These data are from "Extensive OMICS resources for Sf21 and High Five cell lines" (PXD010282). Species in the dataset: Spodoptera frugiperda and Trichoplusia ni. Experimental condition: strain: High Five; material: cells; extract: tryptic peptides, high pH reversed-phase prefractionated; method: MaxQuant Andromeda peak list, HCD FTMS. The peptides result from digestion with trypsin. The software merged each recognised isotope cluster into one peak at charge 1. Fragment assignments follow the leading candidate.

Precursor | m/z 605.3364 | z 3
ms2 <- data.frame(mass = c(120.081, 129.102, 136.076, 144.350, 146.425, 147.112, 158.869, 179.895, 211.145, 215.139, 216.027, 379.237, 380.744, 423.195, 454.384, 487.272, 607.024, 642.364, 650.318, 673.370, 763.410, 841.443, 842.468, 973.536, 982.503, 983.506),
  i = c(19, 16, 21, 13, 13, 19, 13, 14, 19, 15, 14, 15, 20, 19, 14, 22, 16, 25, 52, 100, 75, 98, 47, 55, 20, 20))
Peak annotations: [(147.11, "y(1) +K"), (423.20, "y(3) +M(+15.99)E"), (650.32, "y(5) +VQ"), (763.41, "y(6) +L"), (973.54, "y(8) +PL"), (487.27, "y(8)^2+"), (673.37, "b(7)"), (129.10, "y(1)-H2O"), (211.15, "int. PL"), (379.24, "int. PAPL")]
Call: KGSVLGMPAPLLVQM(+15.99)EK
Confidence: good, 90%
Close rivals: none found
Modifications: oxidation on M15 | Elemental formula: C80H140N20O23S2 | From protein: GAS2-like protein pickled eggs (LOC113494588, A0A7E5VKK4) | Protein positions: 157-173 | Taxon: Trichoplusia ni | Order not shown by the fragments: K1-M7, P8-A9, P10-L11, V13-Q14, M15-E16